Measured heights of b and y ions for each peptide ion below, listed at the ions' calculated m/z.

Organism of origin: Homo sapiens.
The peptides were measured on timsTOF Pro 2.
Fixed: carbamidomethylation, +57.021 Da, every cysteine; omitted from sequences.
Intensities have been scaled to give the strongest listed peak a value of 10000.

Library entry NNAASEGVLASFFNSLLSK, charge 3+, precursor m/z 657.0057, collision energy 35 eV
* [300.130:2693] = b3
* [460.313:1666] = y4
* [547.345:4614] = y5
* [644.263:6152] = b7
* [661.388:10000] = y6
* [743.332:6411] = b8
* [808.456:8975] = y7
* [1042.557:5127] = y9
* [1113.594:8203] = y10
* [1226.678:5259] = y11

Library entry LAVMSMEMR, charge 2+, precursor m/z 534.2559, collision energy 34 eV
* [284.197:1071] = b3
* [306.159:9375] = y2
* [566.242:6069] = y4
* [653.275:10000] = y5
* [784.315:4553] = y6
* [883.383:5000] = y7
* [954.421:5269] = y8

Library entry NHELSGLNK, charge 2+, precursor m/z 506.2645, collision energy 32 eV
* [252.109:3096] = b2
* [261.156:6367] = y2
* [381.152:2798] = b3
* [518.293:3989] = y5
* [631.377:4880] = y6
* [638.289:10000] = b6
* [760.420:4761] = y7
* [897.479:2322] = y8

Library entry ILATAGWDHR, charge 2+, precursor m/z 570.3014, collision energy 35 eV
* [227.175:10000] = b2
* [312.178:7891] = y2
* [670.306:10000] = y5
* [713.398:6445] = b7
* [741.343:6890] = y6
* [842.390:5889] = y7
* [913.427:4778] = y8
* [1026.512:6001] = y9

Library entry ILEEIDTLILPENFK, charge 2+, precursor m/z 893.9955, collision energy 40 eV
* [227.175:9268] = b2
* [356.218:4939] = b3
* [408.224:3721] = y3
* [485.261:3110] = b4
* [598.345:1219] = b5
* [634.320:10000] = y5
* [713.372:1708] = b6
* [747.404:7197] = y6
* [814.419:3599] = b7
* [860.488:5610] = y7
* [927.503:3779] = b8
* [973.572:2988] = y8
* [1040.587:3721] = b9
* [1074.619:1403] = y9
* [1153.672:3416] = b10
* [1189.646:2439] = y10
* [1302.730:1342] = y11
* [1560.816:1586] = y13

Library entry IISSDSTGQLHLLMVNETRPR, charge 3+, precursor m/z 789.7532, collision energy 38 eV
* [227.175:6289] = b2
* [516.266:4839] = b5
* [683.375:726] = y11²⁺
* [739.917:3953] = y12²⁺
* [803.946:6289] = y13²⁺
* [832.457:6611] = y14²⁺
* [882.981:5806] = y15²⁺
* [926.497:5405] = y16²⁺
* [984.010:6211] = y17²⁺
* [1002.510:5645] = b10
* [1002.515:806] = y8
* [1027.526:6694] = y18²⁺
* [1071.042:10000] = y19²⁺
* [1127.584:2258] = y20²⁺
* [1139.569:1613] = b11

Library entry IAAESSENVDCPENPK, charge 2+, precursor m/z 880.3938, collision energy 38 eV
* [358.208:4053] = y3
* [385.208:5430] = b4
* [559.272:4827] = b6
* [584.304:7500] = y5
* [688.315:4312] = b7
* [744.334:2328] = y6
* [802.358:2585] = b8
* [859.361:5864] = y7
* [901.426:1552] = b9
* [958.430:3018] = y8
* [1016.453:10000] = b10
* [1072.473:2069] = y9
* [1176.484:1982] = b11
* [1201.515:5000] = y10
* [1288.547:3188] = y11
* [1375.579:2932] = y12
* [1402.579:3706] = b13
* [1516.622:4053] = b14